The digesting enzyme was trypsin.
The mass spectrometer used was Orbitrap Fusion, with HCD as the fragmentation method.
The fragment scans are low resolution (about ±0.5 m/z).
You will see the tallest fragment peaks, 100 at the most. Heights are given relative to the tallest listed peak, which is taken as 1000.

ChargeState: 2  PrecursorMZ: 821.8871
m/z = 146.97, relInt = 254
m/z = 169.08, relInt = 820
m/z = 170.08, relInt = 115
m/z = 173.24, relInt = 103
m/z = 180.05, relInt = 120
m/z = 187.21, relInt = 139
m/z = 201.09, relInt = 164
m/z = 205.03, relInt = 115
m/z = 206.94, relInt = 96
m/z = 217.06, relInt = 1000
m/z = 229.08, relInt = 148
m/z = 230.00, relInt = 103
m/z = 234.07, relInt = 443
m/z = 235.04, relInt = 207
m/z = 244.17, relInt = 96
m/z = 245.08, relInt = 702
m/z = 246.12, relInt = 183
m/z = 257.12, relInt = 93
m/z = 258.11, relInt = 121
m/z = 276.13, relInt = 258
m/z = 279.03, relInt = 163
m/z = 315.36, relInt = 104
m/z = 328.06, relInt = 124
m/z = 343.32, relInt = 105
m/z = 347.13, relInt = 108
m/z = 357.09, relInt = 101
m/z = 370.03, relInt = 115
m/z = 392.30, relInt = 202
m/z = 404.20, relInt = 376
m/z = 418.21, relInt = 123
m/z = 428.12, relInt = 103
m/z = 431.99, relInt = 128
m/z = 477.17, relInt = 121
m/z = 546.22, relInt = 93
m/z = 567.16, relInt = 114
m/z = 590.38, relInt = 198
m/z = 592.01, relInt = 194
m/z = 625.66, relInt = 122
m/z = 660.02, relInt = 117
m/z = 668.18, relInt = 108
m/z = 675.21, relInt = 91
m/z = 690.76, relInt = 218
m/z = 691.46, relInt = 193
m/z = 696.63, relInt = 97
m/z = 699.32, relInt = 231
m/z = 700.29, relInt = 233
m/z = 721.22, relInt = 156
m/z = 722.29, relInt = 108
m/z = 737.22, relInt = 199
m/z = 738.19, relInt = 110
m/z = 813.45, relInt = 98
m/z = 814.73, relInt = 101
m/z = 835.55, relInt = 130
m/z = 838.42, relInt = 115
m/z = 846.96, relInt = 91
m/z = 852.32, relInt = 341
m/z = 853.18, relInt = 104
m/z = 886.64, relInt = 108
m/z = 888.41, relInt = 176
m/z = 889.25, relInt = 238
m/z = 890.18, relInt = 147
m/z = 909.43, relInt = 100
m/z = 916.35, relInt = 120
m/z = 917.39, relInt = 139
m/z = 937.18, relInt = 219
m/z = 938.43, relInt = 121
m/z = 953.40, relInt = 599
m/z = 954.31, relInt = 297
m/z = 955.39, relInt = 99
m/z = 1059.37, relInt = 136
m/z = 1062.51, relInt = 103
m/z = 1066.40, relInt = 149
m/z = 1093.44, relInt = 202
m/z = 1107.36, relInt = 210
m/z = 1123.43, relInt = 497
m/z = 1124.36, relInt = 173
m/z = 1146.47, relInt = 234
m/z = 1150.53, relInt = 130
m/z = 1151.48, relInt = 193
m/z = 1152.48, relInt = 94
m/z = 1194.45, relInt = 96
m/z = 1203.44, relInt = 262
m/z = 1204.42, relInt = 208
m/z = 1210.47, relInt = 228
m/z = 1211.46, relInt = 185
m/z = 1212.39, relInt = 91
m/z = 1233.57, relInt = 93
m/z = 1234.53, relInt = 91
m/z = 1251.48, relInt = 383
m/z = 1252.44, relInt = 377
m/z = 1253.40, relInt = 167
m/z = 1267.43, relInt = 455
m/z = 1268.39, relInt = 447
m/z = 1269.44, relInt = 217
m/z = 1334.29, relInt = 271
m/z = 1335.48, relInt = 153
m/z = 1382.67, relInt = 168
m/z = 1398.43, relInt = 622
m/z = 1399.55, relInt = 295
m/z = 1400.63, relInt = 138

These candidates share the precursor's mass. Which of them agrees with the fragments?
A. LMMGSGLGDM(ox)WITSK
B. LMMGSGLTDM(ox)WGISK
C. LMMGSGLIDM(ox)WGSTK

LMMGSGLTDM(ox)WGISK, option B. Matches among the b and y ions: 12 for A, 17 for B and 13 for C.

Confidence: 0.98
Matched peaks: [(146.97, "y1"), (234.07, "y2"), (347.13, "y3"), (404.20, "y4"), (590.38, "y5"), (737.22, "y6"), (852.32, "y7"), (953.40, "y8"), (477.17, "y8^2"), (1066.40, "y9"), (1123.43, "y10"), (1210.47, "y11"), (1267.43, "y12"), (1398.43, "y13"), (245.08, "b2"), (888.41, "b9-H2O"), (217.06, "a2"), (738.19, "y6 M+1"), (853.18, "y7 M+1"), (954.31, "y8 M+1"), (1124.36, "y10 M+1"), (1211.46, "y11 M+1"), (1268.39, "y12 M+1"), (1399.55, "y13 M+1")]